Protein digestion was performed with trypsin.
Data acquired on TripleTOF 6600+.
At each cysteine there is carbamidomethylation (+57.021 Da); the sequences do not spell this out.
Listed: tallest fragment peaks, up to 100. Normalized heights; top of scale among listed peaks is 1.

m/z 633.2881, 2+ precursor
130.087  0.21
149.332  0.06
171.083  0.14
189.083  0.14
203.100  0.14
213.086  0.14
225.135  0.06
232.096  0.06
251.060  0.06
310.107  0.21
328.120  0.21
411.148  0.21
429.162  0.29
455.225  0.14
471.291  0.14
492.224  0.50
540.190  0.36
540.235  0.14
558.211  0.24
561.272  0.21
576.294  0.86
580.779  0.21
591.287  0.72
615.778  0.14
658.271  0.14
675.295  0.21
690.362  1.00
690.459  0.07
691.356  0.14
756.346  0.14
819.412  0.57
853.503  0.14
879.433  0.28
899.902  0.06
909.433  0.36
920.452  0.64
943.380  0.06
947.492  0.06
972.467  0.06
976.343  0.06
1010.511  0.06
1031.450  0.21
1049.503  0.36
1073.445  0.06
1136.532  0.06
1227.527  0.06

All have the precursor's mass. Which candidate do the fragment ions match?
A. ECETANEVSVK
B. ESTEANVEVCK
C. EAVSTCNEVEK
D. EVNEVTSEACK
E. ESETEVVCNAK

Result: E, ESETEVVCNAK. Counting the matched b and y ions gives 1 for A, 3 for B, 1 for C, 1 for D and 8 for E.

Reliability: confident
Interpreted peaks: 130.087 [y1-NH3], 328.120 [b3-H2O], 429.162 [b4-H2O], 492.224 [y4], 558.211 [b5-H2O], 591.287 [y5], 675.295 [b6], 690.362 [y6], 756.346 [b7-H2O], 819.412 [y7], 920.452 [y8], 1049.503 [y9], 1136.532 [y10]